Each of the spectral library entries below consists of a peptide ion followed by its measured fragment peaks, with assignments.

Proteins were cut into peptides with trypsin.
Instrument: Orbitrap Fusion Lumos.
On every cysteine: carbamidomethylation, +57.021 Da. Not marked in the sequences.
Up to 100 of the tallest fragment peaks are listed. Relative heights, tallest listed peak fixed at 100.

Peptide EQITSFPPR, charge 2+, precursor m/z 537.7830
[
{110.071, 9}
{120.081, 14} Imm-F
{129.066, 14}
{129.102, 8}
{130.086, 7}
{136.076, 7}
{147.076, 7}
{147.113, 12}
{167.056, 4}
{171.077, 2}
{173.129, 8}
{175.119, 14} y1
{183.150, 2}
{187.144, 4} IT-CO internal
{197.129, 10} IT-H2O internal
{201.124, 6}
{212.103, 6}
{215.139, 13} IT internal
{223.071, 4}
{225.124, 3}
{240.098, 32} b2-H2O
{241.082, 6} b2-NH3
{253.094, 4}
{255.146, 3} y2-NH3
{258.109, 27} b2
{272.172, 6} y2
{276.163, 2}
{277.155, 2}
{284.161, 5}
{300.063, 10}
{301.061, 5}
{308.161, 4}
{309.194, 3}
{317.176, 3}
{325.188, 8}
{326.175, 3}
{327.130, 3}
{351.215, 3} y3-H2O
{352.199, 18} y3-NH3
{353.184, 8} b3-H2O
{369.225, 45} y3
{436.219, 4}
{437.206, 2}
{454.230, 8} b4-H2O
{459.222, 2}
{464.254, 3} y8-H2O^2
{481.726, 6}
{485.262, 2}
{499.266, 3} y4-NH3
{505.242, 6}
{516.293, 24} y4
{520.253, 3}
{523.255, 3}
{529.256, 6}
{532.242, 2}
{549.245, 2}
{561.316, 3}
{563.785, 2}
{566.277, 2}
{575.279, 2}
{597.117, 12}
{603.325, 52} y5
{610.274, 4}
{629.337, 4}
{660.358, 4}
{661.282, 6}
{668.346, 2}
{686.366, 3} y6-H2O
{695.334, 2}
{704.373, 100} y6
{717.410, 4}
{719.052, 2}
{721.045, 2}
{723.361, 2}
{747.319, 7}
{754.360, 4}
{774.365, 10}
{782.350, 5}
{799.445, 4} y7-H2O
{817.459, 74} y7
{823.414, 6}
{831.068, 4}
{832.442, 11}
{833.064, 6}
{834.354, 13}
{857.400, 3}
{875.413, 33}
{901.428, 13}
{909.413, 2}
{926.426, 3}
{928.489, 4} y8-NH3
{929.433, 5}
{938.442, 9}
{944.432, 6}
{947.429, 3}
{962.445, 51}
{972.432, 2}
{1013.461, 6}
{1053.547, 5}
{1222.606, 5}
]
Probability: 0.99